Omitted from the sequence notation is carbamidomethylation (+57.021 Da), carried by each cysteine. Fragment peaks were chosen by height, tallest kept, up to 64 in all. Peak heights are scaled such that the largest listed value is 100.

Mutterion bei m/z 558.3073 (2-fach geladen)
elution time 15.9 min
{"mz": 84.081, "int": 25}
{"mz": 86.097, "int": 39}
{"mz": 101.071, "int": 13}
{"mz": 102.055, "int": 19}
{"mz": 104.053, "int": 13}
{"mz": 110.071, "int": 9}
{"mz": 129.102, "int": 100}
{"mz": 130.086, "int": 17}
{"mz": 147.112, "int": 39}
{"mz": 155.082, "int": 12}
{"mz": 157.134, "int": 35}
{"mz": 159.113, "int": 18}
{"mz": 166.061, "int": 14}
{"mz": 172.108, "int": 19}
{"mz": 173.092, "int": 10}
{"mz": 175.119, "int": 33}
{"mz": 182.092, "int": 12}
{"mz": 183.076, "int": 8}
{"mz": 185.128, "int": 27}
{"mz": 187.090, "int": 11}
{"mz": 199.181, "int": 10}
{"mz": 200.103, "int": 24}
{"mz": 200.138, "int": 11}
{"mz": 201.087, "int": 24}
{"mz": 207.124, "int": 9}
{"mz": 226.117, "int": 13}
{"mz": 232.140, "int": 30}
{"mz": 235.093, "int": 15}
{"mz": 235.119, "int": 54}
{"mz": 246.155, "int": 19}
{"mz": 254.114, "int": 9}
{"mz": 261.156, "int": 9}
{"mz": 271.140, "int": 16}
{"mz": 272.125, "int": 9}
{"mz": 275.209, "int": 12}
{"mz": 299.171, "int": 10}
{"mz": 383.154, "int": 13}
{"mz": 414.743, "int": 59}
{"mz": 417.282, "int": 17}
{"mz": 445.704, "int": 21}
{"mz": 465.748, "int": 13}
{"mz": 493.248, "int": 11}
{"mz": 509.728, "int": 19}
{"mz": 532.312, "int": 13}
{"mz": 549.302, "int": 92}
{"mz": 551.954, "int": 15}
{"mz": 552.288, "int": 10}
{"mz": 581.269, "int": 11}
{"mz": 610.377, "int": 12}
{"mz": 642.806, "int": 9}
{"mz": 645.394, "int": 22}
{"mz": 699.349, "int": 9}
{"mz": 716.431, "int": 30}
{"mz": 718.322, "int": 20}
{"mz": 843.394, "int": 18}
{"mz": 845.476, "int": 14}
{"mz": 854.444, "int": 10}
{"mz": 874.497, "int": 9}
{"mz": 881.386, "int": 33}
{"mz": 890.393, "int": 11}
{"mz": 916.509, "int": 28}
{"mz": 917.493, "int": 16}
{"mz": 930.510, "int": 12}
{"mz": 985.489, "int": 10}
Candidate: QAAEALDAAKK, probability 0.99
Modifications: none
Monoisotopic mass: 1114.5982 Da
Precursor mass error: +1.6 ppm
Explained intensity: 45%
Backbone bonds with an ion: 8 of 10
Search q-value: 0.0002
Neutral mass: 1114.600 Da
Residues the ladder does not order: Q1-A2
Fragment annotation:
* 147.112 = y1 +K
* 275.209 = y2 +K
* 417.282 = y4 +AA
* 532.312 = y5 +D
* 645.394 = y6 +L
* 716.431 = y7 +A
* 845.476 = y8 +E
* 916.509 = y9 +A
* 200.103 = b2 +QA
* 271.140 = b3 +A
* 129.102 = y1-H2O
* 130.086 = y1-NH3
* 182.092 = b2-H2O
* 183.076 = b2-NH3
* 254.114 = b3-NH3
* 383.154 = b4-NH3
* 101.071 = a1
* 172.108 = a2
* 549.302 = prec-H2O++
* 272.125 = internal AAE
* 84.081 = imm(K-NH3)
* 86.097 = imm(L/I)
* 102.055 = imm(E)

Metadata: The protease here was trypsin.